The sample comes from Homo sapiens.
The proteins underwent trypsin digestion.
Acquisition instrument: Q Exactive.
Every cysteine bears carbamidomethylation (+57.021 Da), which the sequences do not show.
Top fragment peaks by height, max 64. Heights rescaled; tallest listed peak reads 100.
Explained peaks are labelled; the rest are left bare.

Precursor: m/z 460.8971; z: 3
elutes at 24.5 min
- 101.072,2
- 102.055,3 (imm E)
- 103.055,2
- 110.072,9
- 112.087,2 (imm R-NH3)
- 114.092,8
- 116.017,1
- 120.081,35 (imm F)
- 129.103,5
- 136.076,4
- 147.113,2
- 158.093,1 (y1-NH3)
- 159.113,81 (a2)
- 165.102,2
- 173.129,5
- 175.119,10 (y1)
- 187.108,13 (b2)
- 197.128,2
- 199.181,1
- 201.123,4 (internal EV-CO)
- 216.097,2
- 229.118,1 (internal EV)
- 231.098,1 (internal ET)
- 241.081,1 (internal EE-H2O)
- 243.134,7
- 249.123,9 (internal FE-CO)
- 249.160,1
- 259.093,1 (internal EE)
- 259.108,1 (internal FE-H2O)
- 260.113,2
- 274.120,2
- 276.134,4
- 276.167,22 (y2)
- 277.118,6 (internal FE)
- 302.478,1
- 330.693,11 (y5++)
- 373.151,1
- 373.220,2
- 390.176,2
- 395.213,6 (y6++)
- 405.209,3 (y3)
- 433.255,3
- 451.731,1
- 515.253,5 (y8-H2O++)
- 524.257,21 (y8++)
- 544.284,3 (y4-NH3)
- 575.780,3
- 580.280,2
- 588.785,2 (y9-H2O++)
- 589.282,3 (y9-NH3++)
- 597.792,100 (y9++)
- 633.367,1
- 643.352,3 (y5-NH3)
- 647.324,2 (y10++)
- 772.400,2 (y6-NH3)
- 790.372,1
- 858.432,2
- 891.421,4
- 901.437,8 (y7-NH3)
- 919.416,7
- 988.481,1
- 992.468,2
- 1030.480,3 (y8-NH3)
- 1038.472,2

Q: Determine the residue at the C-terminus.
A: Arginine (R).

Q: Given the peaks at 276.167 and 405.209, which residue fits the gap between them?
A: The residue matching the gap of 129.042 is glutamate (E), residue mass 129.043.

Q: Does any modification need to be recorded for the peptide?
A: The answer is no.

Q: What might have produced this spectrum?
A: {"SVFEEEVRETR": "near certain"}

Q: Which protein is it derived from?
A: Lamin-B2 (LMNB2, Q03252), residues 224 to 234.